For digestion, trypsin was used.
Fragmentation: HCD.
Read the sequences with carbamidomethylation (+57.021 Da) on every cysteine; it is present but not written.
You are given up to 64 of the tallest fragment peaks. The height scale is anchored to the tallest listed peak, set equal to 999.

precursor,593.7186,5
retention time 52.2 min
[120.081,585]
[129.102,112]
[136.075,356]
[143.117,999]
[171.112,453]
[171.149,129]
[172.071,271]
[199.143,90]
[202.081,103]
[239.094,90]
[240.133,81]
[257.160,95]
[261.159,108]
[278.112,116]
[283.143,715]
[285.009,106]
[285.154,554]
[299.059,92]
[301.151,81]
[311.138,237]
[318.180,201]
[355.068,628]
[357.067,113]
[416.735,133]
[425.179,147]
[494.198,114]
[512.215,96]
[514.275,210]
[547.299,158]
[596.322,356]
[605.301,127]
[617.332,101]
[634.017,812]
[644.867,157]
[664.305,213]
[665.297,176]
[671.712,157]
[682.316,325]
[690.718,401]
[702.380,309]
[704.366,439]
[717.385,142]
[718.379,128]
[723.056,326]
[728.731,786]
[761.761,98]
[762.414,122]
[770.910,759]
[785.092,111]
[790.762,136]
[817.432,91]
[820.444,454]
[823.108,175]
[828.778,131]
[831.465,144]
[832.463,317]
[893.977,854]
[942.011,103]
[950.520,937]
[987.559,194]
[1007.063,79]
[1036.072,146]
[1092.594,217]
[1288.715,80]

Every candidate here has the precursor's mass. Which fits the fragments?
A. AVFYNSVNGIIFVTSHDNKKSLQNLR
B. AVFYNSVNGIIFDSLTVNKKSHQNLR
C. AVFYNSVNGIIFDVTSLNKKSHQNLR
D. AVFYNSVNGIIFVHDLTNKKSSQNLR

D, which is AVFYNSVNGIIFVHDLTNKKSSQNLR. Matched b and y ion counts: 19 for A, 17 for B, 17 for C and 25 for D.

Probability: 0.99
Ion assignments: 617.332 = y5 | 704.366 = y6 | 832.463 = y7 | 416.735 = y7 2+ | 644.867 = y11 2+ | 702.380 = y12 2+ | 770.910 = y13 2+ | 514.275 = y13 3+ | 820.444 = y14 2+ | 547.299 = y14 3+ | 893.977 = y15 2+ | 596.322 = y15 3+ | 950.520 = y16 2+ | 634.017 = y16 3+ | 1007.063 = y17 2+ | 671.712 = y17 3+ | 690.718 = y18 3+ | 1092.594 = y19 2+ | 728.731 = y19 3+ | 761.761 = y20 3+ | 790.762 = y21 3+ | 828.778 = y22 3+ | 171.112 = b2 | 318.180 = b3 | 682.316 = b6 | 942.011 = y16-NH3 2+ | 664.305 = b6-H2O | 665.297 = b6-NH3 | 143.117 = a2 | 172.071 = int NG | 202.081 = int NS | 261.159 = int IF | 278.112 = int YN | 283.143 = int FY-CO | 285.154 = int NGI | 301.151 = int NSV | 311.138 = int FY | 425.179 = int FYN | 512.215 = int FYNS | 120.081 = immonium F | 136.075 = immonium Y